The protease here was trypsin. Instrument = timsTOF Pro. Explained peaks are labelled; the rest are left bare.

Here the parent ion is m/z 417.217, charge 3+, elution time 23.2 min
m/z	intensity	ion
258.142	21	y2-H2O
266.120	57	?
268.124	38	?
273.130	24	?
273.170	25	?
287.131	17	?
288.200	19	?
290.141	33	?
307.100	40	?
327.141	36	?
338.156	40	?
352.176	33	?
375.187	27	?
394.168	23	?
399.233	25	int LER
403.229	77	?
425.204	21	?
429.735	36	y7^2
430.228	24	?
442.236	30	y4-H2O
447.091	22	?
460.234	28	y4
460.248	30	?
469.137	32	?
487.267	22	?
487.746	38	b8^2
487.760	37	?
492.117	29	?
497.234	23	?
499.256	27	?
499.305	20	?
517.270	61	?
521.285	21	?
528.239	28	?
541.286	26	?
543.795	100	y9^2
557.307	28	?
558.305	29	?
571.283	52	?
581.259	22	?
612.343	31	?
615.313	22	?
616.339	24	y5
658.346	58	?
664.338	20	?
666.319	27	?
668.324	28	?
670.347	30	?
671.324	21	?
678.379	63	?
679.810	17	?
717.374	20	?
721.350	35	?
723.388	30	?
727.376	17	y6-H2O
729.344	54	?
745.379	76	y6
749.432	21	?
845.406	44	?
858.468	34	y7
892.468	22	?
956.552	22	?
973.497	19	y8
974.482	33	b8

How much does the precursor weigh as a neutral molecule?
1248.629 Da [(m/z − 1.00728) × 3].

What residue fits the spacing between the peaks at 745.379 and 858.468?
A residue mass of 113.084, that of leucine or isoleucine (L/I), matches the observed gap of 113.089.

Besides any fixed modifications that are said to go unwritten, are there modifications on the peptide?
None to report.

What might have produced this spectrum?
YLDLERPSEK
Probability: 99%

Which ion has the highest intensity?
The signal at m/z 543.795 corresponds to y9^2, namely the last 9 residues (LDLERPSEK), charge 2+.

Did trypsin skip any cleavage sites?
There are none.

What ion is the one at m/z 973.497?
The peak at m/z 973.497 comes from y8, that is, the last 8 residues (DLERPSEK), charge 1+.